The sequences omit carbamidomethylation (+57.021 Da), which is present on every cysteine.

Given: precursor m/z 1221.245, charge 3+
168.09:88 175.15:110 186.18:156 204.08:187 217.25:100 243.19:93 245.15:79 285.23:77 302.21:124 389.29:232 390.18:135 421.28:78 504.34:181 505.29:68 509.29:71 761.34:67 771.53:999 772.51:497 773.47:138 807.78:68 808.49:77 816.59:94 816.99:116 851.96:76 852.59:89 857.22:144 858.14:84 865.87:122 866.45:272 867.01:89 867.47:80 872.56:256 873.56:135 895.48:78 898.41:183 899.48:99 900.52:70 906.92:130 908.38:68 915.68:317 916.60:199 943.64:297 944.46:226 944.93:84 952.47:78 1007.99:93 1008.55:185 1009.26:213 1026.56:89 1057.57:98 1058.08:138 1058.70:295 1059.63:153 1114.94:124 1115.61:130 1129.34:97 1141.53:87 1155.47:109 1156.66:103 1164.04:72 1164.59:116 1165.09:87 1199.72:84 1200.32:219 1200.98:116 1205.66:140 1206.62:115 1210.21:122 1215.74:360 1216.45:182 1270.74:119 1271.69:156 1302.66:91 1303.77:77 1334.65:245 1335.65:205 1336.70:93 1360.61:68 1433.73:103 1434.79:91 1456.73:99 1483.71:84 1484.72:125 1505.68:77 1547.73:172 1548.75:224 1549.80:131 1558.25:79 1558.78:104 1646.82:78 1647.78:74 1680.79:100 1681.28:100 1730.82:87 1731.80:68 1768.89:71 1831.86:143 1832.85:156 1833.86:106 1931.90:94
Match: KNHEEEMKEFSN(deam)QVVGQVNVEM(ox)DATPGIDLTR
Confidence: 0.25
Next best: KNHEEEMKEFSNQ(deam)VVGQVNVEM(ox)DATPGIDLTR, 0.25; KNHEEEMKEFSNQVVGQVN(deam)VEM(ox)DATPGIDLTR, 0.20; KNHEEEMKEFSNQVVGQVNVEM(ox)DATPGIDLTR with an M+1 precursor, 0.10
Protein match: Keratin, type I cytoskeletal 13 (KRT13, P13646)
Residues: 241-272
Precursor neutral mass: 3660.713 Da
Ions assigned (first sequence): y7 = 771.53, y7 M+1 = 772.51, b15(2+) = 915.68, y9 = 943.64, y10 = 1058.70, b14(2+) = 866.45, y8 = 872.56, y12 = 1334.65, y3 = 389.29, y12 M+1 = 1335.65, b17(2+) or b8-18 = 1008.55, b7 = 898.41, y4 = 504.34, y14 = 1547.73, y17 M+1 = 1832.85, y10 M+1 = 1059.63, y17 = 1831.86, y11 = 1205.66, b18(2+) = 1058.08, y8 M+1 = 873.56, b19(2+) = 1114.94, b20(2+) = 1164.59, b13(2+) = 816.99, y11 M+1 = 1206.62, y1 = 175.15, b9 = 1155.47, y13 = 1433.73, b7 M+1 = 899.48, b2 = 243.19, y13 M+1 = 1434.79, b10 or b22(2+) = 1302.66, b8 = 1026.56, y15 = 1646.82, y15 M+1 = 1647.78, b4 = 509.29, y4 M+1 = 505.29

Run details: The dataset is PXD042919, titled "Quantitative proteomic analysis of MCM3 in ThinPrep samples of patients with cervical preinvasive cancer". The biological source of the sample is Homo sapiens. Sample conditions: material: cervical cytology cells (ThinPrep liquid-based sample); method: Orbitrap Fusion Lumos, DDA. Digestion protease: trypsin. Low-resolution MS/MS; allow 0.5 m/z on fragment masses.